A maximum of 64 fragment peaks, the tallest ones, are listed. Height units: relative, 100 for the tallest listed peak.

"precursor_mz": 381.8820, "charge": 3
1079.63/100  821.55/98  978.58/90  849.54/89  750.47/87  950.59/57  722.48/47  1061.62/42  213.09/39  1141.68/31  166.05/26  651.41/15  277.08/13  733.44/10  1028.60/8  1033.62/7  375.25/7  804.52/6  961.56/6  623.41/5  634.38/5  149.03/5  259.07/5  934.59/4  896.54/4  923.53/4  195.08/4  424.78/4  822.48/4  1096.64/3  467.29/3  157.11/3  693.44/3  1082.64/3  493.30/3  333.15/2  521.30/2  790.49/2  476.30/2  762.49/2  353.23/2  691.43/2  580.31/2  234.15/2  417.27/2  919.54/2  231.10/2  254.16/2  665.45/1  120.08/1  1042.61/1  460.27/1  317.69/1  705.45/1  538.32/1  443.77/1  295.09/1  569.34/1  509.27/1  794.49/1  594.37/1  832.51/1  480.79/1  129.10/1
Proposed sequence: RPGRALVVEM(+15.99) (99%)
Modified residues: oxidation on M10 | Chemical formula: C48H86N16O14S | Matched intensity: 64% | Bonds covered: 7 of 9 | Organism: Homo sapiens | Measured neutral mass: 1142.624 Da
Marked peaks:
821.55 → a8
978.58 → b9
849.54 → b8
750.47 → b7
950.59 → a9
722.48 → a7
166.05 → y1
651.41 → b6
277.08 → y2-H2O
733.44 → b7-NH3
961.56 → b9-NH3
623.41 → a6
634.38 → b6-NH3
923.53 → y9-CH4SO
467.29 → b4
521.30 → b5-NH3
234.15 → b4²⁺
231.10 → y2-CH4SO
254.16 → b2
317.69 → b6-NH3²⁺
538.32 → b5
295.09 → y2
594.37 → internal PGRALV
832.51 → b8-NH3
480.79 → b9-H2O²⁺

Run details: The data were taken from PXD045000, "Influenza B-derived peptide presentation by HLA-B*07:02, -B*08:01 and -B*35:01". Sample organism: Homo sapiens. Sample details: strain: C1R.B*07:02; material: B-lymphoblastoid cells; genotype: transfected with HLA-B*07:02; treatment: uninfected; extract: HLA class I peptides immunopurified with W6/32 antibody; fraction: pool 7. No enzymatic digestion preceded the measurement of these peptides. Instrument | Q Exactive.